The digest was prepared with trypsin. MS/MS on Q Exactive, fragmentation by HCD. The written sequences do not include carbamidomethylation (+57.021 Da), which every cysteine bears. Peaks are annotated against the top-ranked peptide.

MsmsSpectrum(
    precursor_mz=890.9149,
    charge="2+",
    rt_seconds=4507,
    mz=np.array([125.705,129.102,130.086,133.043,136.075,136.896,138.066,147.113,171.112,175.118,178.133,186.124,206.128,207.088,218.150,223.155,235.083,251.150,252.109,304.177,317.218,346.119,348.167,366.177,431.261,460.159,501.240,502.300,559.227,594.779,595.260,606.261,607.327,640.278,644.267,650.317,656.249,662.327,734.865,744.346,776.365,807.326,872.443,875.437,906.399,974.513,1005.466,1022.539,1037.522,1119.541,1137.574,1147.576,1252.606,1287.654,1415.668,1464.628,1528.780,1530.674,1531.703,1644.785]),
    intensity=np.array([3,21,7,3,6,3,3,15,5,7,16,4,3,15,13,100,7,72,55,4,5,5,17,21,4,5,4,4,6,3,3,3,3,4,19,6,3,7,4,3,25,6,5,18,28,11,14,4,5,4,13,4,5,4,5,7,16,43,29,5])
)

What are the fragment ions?
147.113 is y1 +K; 218.150 is y2 +A; 317.218 is y3 +V; 431.261 is y4 +N; 502.300 is y5 +A; 662.327 is y6 +C; 776.365 is y7 +N; 875.437 is y8 +V; 974.513 is y9 +V; 1137.574 is y10 +Y; 1252.606 is y11 +D; 1415.668 is y12 +Y; 1530.674 is y13 +D; 251.150 is b2 +HI; 366.177 is b3 +D; 644.267 is b5 +YD; 807.326 is b6 +Y; 906.399 is b7 +V; 1005.466 is b8 +V; 640.278 is b10++ +NC; 1464.628 is b12 +AN; 129.102 is y1-H2O; 130.086 is y1-NH3; 348.167 is b3-H2O; 223.155 is a2; 171.112 is int VA; 346.119 is int NCA; 460.159 is int NCAN; 133.043 is immonium C(cam); 136.075 is immonium Y

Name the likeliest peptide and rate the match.
HIDYDYVVNCANVAK, probability 90%

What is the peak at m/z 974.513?
The ion y9 gives the peak at m/z 974.513; it corresponds to the last 9 residues (VVNCANVAK), charge 1+.

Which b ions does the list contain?
b2, b3, b5, b6, b7, b8, b10 and b12.

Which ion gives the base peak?
m/z 223.155: a2, the first 2 residues (HI), charge 1+, minus CO.

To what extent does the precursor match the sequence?
From the calculated m/z, 890.9198, an error of -5.5 ppm follows.